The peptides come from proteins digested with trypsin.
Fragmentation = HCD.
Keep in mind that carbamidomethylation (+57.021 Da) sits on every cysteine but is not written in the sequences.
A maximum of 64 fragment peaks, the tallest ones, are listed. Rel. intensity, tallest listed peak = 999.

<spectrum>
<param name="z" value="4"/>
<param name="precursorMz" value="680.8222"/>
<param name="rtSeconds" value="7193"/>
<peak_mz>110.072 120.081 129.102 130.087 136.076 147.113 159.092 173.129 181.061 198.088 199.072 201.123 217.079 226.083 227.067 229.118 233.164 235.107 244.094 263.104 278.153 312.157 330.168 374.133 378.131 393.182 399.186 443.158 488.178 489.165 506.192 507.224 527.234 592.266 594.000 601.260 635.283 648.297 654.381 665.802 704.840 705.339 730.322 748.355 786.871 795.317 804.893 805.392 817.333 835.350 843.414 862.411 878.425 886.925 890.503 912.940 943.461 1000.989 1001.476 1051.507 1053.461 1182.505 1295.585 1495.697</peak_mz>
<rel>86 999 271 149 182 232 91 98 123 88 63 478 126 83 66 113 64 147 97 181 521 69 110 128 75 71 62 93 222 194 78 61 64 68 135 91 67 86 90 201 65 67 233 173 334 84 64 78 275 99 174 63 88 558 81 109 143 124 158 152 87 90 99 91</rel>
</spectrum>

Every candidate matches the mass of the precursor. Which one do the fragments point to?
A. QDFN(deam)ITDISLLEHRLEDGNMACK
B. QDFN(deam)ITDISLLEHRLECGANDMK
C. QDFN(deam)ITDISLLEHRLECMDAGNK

Choice B, QDFN(deam)ITDISLLEHRLECGANDMK.

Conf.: 0.98
Fragment matches: imm(H) 110.072 | imm(F) 120.081 | y1-H2O 129.102 | y1-NH3 130.087 | y1 147.113 | int IS-CO 173.129 | int IS 201.123 | b2-H2O 226.083 | b2-NH3 227.067 | int N(deam)I 229.118 | int DF-CO 235.107 | b2 244.094 | int DF 263.104 | y2 278.153 | int N(deam)IT-H2O 312.157 | int N(deam)IT 330.168 | b3-NH3 374.133 | int DFN(deam) 378.131 | y3 393.182 | b4-H2O 488.178 | b4-NH3 489.165 | b4 506.192 | y4 507.224 | b5-H2O 601.260 | y6 635.283 | y11 2+ 665.802 | y12 2+ 730.322 | y13 2+ 786.871 | y7 795.317 | b7-H2O 817.333 | b7 835.350 | y14 2+ 843.414 | y15-NH3 2+ 878.425 | y15 2+ 886.925 | y16 2+ 943.461 | y17 2+ 1000.989 | y18 2+ 1051.507